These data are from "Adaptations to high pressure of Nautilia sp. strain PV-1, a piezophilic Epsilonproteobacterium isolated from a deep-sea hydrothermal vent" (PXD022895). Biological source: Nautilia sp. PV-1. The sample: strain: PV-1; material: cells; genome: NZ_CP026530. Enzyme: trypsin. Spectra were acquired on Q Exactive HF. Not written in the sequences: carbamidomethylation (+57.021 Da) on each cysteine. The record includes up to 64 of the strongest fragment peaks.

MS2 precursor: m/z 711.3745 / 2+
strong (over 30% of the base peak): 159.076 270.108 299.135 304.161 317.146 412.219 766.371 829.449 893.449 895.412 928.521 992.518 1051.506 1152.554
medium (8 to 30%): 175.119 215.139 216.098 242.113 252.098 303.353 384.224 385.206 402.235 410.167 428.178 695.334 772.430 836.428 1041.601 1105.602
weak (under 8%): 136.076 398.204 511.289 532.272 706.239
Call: SGATIVGGM[Oxidation]LSGLSR - 90%
Calculated mass: 1420.7344 Da
Precursor mass error: +0.0 ppm
Cleavages seen: 6 of 14
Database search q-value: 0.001
Measured neutral mass: 1420.734 Da
Order not shown by the fragments: S1-A3, G8-S14
Fragment assignments: 175.119 = y1; 216.098 = b3; 299.135 = b4-18; 317.146 = b4; 412.219 = b5-18; 511.289 = b6-18; 772.430 = y8-64; 829.449 = y9-64; 836.428 = y8; 893.449 = y9; 928.521 = y10-64; 992.518 = y10; 1041.601 = y11-64; 1105.602 = y11